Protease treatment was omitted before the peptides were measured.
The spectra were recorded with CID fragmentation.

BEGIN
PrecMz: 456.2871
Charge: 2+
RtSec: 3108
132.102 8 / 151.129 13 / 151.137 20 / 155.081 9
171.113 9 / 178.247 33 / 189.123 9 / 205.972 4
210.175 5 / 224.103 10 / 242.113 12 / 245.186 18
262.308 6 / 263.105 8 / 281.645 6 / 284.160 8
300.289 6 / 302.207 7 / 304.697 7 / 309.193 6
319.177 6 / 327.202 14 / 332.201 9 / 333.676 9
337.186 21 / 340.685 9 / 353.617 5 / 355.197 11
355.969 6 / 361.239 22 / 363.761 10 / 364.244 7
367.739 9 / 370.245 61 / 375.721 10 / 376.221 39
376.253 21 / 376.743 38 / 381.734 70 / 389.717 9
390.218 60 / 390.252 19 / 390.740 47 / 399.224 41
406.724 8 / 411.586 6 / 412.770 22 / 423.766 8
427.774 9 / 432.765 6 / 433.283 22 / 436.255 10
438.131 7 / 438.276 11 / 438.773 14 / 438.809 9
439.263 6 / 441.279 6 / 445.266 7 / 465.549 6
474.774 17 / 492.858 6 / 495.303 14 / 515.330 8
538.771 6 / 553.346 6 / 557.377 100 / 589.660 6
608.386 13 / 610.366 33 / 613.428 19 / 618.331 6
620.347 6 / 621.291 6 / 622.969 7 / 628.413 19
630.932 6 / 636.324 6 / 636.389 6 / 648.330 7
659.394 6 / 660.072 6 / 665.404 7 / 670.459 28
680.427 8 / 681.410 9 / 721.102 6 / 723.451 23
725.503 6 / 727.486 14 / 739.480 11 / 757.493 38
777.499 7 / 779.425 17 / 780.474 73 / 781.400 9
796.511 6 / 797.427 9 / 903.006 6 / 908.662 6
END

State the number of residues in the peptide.
Length: 9 residues.

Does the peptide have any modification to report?
No.

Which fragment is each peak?
- y_1 +L, 132.102
- y_2 +L, 245.186
- y_3 +G, 302.207
- y_5 +VR, 557.377
- y_6 +L, 670.459
- y_7 +S, 757.493
- y_8++ +P, 427.774
- b_2 +GP, 155.081
- b_3 +S, 242.113
- b_4 +L, 355.197
- b_6 +VR, 610.366
- b_8 +GL, 780.474
- b_8++, 390.740
- y_4-NH3, 441.279
- y_7-H2O, 739.480
- y_7-H2O++, 370.245
- b_3-H2O, 224.103
- b_4-H2O, 337.186
- b_5-H2O, 436.255
- b_8-H2O++, 381.734
- a_4, 327.202
- internal-PSLVR, 553.346

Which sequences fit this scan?
GPSLVRGLL - very strong, 99%

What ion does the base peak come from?
The peak at m/z 557.377 is y_5: the last 5 residues (VRGLL), charge 1+.